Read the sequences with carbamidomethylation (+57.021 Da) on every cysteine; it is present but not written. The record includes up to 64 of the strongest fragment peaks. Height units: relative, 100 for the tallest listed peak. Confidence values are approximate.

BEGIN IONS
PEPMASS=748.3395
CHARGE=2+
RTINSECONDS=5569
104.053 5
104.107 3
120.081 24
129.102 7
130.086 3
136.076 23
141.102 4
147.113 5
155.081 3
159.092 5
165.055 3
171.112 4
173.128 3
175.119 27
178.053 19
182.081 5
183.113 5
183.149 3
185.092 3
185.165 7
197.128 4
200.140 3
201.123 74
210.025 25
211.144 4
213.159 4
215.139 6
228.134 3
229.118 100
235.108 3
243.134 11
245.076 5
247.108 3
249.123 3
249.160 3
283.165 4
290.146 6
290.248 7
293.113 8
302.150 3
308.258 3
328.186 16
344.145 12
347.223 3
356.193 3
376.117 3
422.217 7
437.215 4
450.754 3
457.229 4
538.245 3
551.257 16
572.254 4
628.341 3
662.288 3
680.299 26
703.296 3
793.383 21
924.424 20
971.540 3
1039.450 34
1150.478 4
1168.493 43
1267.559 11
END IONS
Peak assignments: 175.119 (y1 +R), 290.146 (y2 +D), 437.215 (y3 +F), 551.257 (y4 +N), 680.299 (y5 +E), 793.383 (y6 +I), 924.424 (y7 +M), 1039.450 (y8 +D), 1168.493 (y9 +E), 1267.559 (y10 +V), 229.118 (b2 +DL), 328.186 (b3 +V), 457.229 (b4 +E), 572.254 (b5 +D), 703.296 (b6 +M), 662.288 (y5-H2O), 1150.478 (y9-H2O), 201.123 (a2), 185.165 (int LV-CO), 213.159 (int LV), 215.139 (int IE-CO), 243.134 (int IE), 245.076 (int ED), 344.145 (int VED), 376.117 (int EDM), 104.053 (immonium M), 120.081 (immonium F)
First choice: DLVEDMIENFDR
Posterior probability: 99%
PTMs: none
Chemical formula: C63H98N16O24S
Calculated mass: 1494.6661 Da
Mass error: -1.1 ppm
Bond coverage: 10 of 11
Source protein: EF-hand domain-containing protein (PLOB_00016615, A0ABN8NHN0)
Location: 217-228
Organism: Porites lobata
Precursor neutral mass: 1494.664 Da

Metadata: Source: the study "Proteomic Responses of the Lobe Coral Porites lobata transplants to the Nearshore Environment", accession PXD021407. The sample was prepared from Porites lobata. Sample details: material: coral fragment; extract: host S9 post-mitochondrial protein fraction, tryptic digest. The sample was digested using trypsin. Measured on Q Exactive (HCD).